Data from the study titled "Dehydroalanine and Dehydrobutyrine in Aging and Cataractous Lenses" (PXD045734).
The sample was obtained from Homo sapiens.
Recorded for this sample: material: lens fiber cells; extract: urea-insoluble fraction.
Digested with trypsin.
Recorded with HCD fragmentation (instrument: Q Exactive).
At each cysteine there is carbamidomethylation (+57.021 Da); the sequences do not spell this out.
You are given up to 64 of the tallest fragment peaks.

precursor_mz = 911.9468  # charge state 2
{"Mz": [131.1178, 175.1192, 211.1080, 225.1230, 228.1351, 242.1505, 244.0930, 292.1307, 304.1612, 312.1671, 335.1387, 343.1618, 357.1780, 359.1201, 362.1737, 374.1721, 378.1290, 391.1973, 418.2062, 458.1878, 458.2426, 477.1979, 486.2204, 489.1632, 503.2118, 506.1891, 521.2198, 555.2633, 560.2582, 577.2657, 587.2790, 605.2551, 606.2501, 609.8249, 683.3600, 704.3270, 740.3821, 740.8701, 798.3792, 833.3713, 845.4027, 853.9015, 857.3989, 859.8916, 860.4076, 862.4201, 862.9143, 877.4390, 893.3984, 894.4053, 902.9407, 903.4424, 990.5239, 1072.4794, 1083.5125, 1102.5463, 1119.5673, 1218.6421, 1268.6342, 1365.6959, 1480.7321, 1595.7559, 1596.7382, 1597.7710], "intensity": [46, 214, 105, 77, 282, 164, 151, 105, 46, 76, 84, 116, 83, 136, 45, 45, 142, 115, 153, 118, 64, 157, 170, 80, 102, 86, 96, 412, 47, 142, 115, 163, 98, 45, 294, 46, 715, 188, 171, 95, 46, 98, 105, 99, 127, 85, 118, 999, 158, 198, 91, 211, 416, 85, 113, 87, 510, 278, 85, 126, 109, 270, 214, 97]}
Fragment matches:
mz,ion
175.1192,y1
211.1080,b2-NH3
228.1351,b2
244.0930,int QD
304.1612,y2
343.1618,b3
359.1201,int QDD
362.1737,int DFV
378.1290,int DDF
418.2062,y3
458.1878,b4
477.1979,int DDFV
506.1891,int QDDF
555.2633,y4
577.2657,a5
605.2551,b5
609.8249,y10^2+
683.3600,y5
704.3270,b6
740.3821,y6
740.8701,y12^2+
798.3792,y13^2+
833.3713,b7
853.9015,y14-NH3^2+
860.4076,y7-NH3
862.4201,y14^2+
862.9143,y14^2+ iso1
877.4390,y7
902.9407,precursor-H2O^2+
903.4424,precursor-NH3^2+
990.5239,y8
1083.5125,b9
1102.5463,y9-NH3
1119.5673,y9
1218.6421,y10
1268.6342,b11
1365.6959,y11
1480.7321,y12
1595.7559,y13
Peptide call: VQDDFVEIHGKHNER
ID confidence: confident
Also possible: none in contention
Modifications: none | Monoisotopic mass: 1821.8758 Da | Bond coverage: 14 of 14 | Protein match: Alpha-crystallin A chain (CRYAA, P02489) | Stretches of unproven order: none